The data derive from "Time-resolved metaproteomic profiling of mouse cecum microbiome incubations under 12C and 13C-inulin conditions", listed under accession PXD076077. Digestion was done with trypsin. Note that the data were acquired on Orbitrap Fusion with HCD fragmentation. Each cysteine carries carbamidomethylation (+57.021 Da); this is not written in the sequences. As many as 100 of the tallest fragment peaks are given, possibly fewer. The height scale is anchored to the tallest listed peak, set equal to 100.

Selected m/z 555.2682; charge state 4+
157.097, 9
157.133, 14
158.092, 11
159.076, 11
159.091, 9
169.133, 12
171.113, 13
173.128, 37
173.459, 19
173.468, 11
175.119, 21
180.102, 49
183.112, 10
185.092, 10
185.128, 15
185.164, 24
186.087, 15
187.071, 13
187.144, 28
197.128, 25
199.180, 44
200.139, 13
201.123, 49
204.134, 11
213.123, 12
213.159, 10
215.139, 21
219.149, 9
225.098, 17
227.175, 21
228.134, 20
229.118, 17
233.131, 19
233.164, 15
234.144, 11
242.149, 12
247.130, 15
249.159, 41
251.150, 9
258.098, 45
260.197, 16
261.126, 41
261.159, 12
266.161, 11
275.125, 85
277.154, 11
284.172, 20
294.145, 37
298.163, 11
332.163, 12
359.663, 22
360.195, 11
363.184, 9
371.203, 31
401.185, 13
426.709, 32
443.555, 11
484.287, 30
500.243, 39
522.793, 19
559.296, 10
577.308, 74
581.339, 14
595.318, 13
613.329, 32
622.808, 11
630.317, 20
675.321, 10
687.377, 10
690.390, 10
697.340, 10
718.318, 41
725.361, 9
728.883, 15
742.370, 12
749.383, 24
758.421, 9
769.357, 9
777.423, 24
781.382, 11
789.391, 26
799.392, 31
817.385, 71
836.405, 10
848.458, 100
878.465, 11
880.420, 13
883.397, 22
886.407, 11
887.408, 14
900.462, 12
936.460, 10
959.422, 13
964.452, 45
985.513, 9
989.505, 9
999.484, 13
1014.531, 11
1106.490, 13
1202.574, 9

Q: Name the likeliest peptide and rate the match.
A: HHPELTHFLFCGEELSHK
Chance of being right: 99%
Lower-ranked matches: n/a

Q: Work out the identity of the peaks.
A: 247.13 is a2, 266.16 is y2-H2O, 275.13 is b2, 284.17 is y2, 298.16 is y5-H2O^2, 371.20 is y3, 426.71 is b7^2, 484.29 is y4, 500.24 is b8^2, 595.32 is y5-H2O, 613.33 is y5, 630.32 is b10^2, 697.34 is b6-H2O, 725.36 is internal-PELTHF, 742.37 is y6, 781.38 is y7-H2O, 799.39 is y7, 959.42 is y8, 999.48 is b8, 1106.49 is y9

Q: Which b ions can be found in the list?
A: b2, b7, b8 and b10.

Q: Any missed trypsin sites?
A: There are none.

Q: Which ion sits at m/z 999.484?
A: What appears at m/z 999.484 is b8, namely the first 8 residues (HHPELTHF), charge 1+.